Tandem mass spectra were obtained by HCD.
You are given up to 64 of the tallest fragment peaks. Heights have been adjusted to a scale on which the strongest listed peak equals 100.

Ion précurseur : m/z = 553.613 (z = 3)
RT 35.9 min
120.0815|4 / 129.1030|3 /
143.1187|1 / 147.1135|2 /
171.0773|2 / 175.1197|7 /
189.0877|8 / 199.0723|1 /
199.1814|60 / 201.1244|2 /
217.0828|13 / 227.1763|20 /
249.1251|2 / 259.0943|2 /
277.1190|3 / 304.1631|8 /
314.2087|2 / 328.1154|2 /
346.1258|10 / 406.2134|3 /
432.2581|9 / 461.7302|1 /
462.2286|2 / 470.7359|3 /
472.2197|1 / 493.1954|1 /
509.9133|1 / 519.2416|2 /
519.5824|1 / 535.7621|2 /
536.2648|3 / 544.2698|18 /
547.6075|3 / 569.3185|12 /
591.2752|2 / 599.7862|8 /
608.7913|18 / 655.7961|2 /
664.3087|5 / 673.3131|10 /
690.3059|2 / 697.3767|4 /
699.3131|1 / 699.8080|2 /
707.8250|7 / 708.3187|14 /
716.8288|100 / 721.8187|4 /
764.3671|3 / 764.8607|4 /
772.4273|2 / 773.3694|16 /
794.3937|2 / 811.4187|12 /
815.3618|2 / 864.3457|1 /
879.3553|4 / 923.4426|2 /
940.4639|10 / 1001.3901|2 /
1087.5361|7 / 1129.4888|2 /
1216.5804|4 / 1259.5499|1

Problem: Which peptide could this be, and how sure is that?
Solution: LLSEEFENQHKER
How sure: 99%
Other contenders: nothing close

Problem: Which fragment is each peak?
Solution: {"120.0815": "Imm-F", "175.1197": "y1", "189.0877": "int. SE-CO", "199.0723": "int. SE-H2O", "199.1814": "a2", "201.1244": "int. LS", "217.0828": "int. SE", "227.1763": "b2", "249.1251": "int. EF-CO", "259.0943": "int. EE", "277.1190": "int. EF", "304.1631": "y2", "314.2087": "b3", "328.1154": "int. SEE-H2O", "346.1258": "int. SEE", "406.2134": "y6^2+", "432.2581": "y3", "461.7302": "y7-H2O^2+", "470.7359": "y7^2+", "493.1954": "int. SEEF", "535.7621": "y8-NH3^2+", "536.2648": "y8-NH3^2+ iso1", "544.2698": "y8^2+", "547.6075": "parent-H2O^3+", "569.3185": "y4", "599.7862": "y9-H2O^2+", "608.7913": "y9^2+", "664.3087": "y10-H2O^2+", "673.3131": "y10^2+", "697.3767": "y5", "707.8250": "y11-H2O^2+", "708.3187": "y11-NH3^2+", "716.8288": "y11^2+", "764.3671": "y12-H2O^2+", "764.8607": "y12-NH3^2+", "773.3694": "y12^2+", "794.3937": "y6-NH3", "811.4187": "y6", "923.4426": "y7-NH3", "940.4639": "y7", "1087.5361": "y8", "1216.5804": "y9"}